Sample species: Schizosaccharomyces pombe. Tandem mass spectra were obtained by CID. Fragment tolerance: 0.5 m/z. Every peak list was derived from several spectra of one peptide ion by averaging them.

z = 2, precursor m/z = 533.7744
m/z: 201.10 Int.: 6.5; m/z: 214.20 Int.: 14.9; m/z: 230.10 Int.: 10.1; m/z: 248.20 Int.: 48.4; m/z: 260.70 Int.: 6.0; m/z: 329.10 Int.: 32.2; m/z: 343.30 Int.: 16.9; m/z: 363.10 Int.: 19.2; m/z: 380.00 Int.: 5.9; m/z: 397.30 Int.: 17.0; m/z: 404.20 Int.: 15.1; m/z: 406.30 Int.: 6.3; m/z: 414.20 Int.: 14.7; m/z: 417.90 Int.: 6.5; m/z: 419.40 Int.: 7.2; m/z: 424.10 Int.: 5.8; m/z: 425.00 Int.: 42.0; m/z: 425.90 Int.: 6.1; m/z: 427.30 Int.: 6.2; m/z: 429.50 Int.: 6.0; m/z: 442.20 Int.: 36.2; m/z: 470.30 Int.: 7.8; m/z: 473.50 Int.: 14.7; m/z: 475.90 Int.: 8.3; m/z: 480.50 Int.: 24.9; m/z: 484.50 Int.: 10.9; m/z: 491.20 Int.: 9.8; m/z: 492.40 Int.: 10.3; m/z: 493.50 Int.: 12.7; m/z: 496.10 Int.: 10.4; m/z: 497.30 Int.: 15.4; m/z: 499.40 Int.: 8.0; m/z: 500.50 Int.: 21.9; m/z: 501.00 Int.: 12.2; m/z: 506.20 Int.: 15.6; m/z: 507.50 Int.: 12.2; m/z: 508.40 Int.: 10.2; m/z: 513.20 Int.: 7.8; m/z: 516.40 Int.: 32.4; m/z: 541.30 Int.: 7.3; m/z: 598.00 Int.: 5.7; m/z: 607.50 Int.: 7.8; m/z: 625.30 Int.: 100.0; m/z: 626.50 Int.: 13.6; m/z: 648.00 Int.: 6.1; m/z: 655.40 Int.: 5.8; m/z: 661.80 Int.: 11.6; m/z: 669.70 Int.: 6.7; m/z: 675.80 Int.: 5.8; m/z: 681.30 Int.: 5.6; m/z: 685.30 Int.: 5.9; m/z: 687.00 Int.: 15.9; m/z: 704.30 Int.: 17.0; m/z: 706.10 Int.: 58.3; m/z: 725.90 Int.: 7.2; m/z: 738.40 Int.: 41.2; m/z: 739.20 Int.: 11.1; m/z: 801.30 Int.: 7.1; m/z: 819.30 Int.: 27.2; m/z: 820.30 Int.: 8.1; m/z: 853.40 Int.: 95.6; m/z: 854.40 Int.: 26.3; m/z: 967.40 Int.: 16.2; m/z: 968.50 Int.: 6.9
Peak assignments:
m/z 248.20: y2
m/z 363.10: y3
m/z 625.30: y5
m/z 738.40: y6
m/z 853.40: y7
m/z 427.30: y7++
m/z 967.40: y8
m/z 484.50: y8++
m/z 214.20: b2
m/z 329.10: b3
m/z 442.20: b4
m/z 541.30: b5
m/z 704.30: b6
m/z 819.30: b7
m/z 230.10: y2-H2O
m/z 424.10: b4-H2O
m/z 801.30: b7-H2O
m/z 414.20: a4
m/z 820.30: b7 isotope
m/z 854.40: y7 isotope
m/z 968.50: y8 isotope
Ranked matches:
1. VNDLVYDTK [confident]
Mods: none
Elemental formula: C47H75N11O17
Explained intensity: 50%
Cleavages seen: 7 of 8
Residues whose order the peaks leave open: T8-K9